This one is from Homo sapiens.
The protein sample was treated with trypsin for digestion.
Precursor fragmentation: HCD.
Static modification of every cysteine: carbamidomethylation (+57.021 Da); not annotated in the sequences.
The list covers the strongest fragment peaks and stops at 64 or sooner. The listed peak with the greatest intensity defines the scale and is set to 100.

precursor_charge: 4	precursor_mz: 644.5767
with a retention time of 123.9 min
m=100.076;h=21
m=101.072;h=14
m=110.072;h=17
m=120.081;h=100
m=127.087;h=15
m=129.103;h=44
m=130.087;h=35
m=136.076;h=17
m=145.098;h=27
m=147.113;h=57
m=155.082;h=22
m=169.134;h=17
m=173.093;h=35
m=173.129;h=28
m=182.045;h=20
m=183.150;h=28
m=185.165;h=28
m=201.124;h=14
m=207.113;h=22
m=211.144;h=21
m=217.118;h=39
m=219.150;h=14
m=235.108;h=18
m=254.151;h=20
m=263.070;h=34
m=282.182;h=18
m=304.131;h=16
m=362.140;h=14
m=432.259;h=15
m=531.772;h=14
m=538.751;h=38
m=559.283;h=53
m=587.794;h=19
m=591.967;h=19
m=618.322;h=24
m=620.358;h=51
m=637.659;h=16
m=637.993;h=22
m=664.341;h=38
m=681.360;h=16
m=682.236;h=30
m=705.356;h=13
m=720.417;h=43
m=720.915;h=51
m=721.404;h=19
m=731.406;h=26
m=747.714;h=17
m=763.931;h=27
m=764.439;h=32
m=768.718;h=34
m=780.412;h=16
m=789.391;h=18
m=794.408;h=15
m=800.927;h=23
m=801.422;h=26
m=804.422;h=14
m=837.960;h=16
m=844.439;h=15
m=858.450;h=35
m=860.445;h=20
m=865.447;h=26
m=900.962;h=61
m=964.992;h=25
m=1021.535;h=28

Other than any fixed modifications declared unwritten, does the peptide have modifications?
Yes, report oxidation on M5.

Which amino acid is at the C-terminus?
The residue is lysine (K).

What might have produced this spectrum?
1. ATVDM[Oxidation]LQAEGGRIAQSAELADREK: 0.99

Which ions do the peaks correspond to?
y17²⁺ 900.962, y1 147.113, y1-H2O 129.103, y1-NH3 130.087, b2 173.093, y21³⁺ 768.718, y19²⁺ 1021.535, a2 145.098, y16²⁺ 865.447, y15²⁺ 13C 801.422, y6 731.406, y18²⁺ 964.992, y5 618.322, y15²⁺ 800.927, b2-H2O 155.082, b3-H2O 254.151, y7 860.445, y19³⁺ 681.360, y3 432.259, int VDM[Oxidation] 362.140, immonium Q 101.072

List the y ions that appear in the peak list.
y1, y3, y5, y6, y7, y15, y16, y17, y18, y19 and y21.

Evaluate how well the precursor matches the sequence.
Compared with the calculated m/z (644.5750), the error amounts to +2.7 ppm.